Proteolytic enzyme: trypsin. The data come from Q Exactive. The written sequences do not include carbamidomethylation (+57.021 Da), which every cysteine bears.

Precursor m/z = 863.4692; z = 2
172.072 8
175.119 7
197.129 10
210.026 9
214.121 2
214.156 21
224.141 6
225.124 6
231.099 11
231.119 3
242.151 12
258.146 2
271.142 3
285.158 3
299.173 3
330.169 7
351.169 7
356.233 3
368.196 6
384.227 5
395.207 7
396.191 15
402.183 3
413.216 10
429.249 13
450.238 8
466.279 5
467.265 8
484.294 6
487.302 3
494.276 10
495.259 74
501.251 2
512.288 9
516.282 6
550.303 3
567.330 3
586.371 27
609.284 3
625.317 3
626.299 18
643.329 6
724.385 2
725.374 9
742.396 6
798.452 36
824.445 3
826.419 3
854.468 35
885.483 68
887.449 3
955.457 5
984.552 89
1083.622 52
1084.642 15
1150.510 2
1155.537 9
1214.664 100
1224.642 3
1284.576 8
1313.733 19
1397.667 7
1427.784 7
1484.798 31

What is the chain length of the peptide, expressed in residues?
Residues: 17.

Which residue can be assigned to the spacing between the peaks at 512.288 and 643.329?
The separation is 131.041, consistent with methionine (M) at residue mass 131.040.

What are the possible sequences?
QLGNVMVVSPDVGGVVR 0.99

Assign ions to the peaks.
172.072: internal GN, 175.119: y(1), 214.121: internal NV, 214.156: a(2), 224.141: b(2)-H2O, 225.124: b(2)-NH3, 231.119: internal VM, 242.151: b(2), 271.142: internal GNV, 285.158: internal LGN, 299.173: b(3), 356.233: y(3)-NH3, 384.227: internal LGNV, 395.207: b(4)-H2O, 396.191: b(4)-NH3, 402.183: internal GNVM, 413.216: b(4), 484.294: a(5), 487.302: y(5), 494.276: b(5)-H2O, 495.259: b(5)-NH3, 512.288: b(5), 586.371: y(6), 625.317: b(6)-H2O, 626.299: b(6)-NH3, 643.329: b(6), 724.385: b(7)-H2O, 725.374: b(7)-NH3, 742.396: b(7), 798.452: y(8), 824.445: b(8)-NH3, 854.468: parent-H2O²⁺, 885.483: y(9), 984.552: y(10), 1083.622: y(11), 1214.664: y(12), 1313.733: y(13), 1427.784: y(14), 1484.798: y(15)
Probably mixed in: TEVLEAEEYFSPGQK/2 at m/z 863.91, with 231.099: b(2), 330.169: b(3), 429.249: y(4), 516.282: y(5), 826.419: y(7), 955.457: y(8), 1155.537: y(10), 1284.576: y(11), 1397.667: y(12)